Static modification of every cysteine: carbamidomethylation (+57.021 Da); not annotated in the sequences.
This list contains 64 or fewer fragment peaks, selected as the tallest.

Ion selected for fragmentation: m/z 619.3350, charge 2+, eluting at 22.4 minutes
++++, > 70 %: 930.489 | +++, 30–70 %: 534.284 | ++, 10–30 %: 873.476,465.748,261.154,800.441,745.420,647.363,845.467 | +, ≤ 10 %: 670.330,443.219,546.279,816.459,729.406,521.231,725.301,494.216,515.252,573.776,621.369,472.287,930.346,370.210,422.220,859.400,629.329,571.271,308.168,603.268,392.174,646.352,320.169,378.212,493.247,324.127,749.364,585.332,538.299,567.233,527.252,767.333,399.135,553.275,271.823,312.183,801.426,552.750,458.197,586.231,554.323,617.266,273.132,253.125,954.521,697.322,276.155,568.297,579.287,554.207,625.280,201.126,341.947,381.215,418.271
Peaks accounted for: y6 at 646.35 | y7 at 745.42 | y8 at 816.46 | y9 at 873.48 | y10 at 930.49 | y10++ at 465.75 | y11++ at 534.28 | b3 at 308.17 | b5 at 422.22 | b6 at 493.25 | y6-NH3 at 629.33 | b10-H2O at 845.47
Best hit: GLHGGAVASIAER
Certainty: 0.99
PTMs: none
Monoisotopic mass: 1236.6575 Da
Error: -1.6 ppm
Share of listed intensity explained: 39%
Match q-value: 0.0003
Residues whose order the peaks leave open: G1-L2, A8-R13

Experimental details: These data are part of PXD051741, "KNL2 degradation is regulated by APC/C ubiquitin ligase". In terms of species, the sample is from Arabidopsis thaliana. The sample: extract: IgG bead affinity purification, in-gel tryptic digest. Digest: trypsin. What were the spectra measured on? maXis.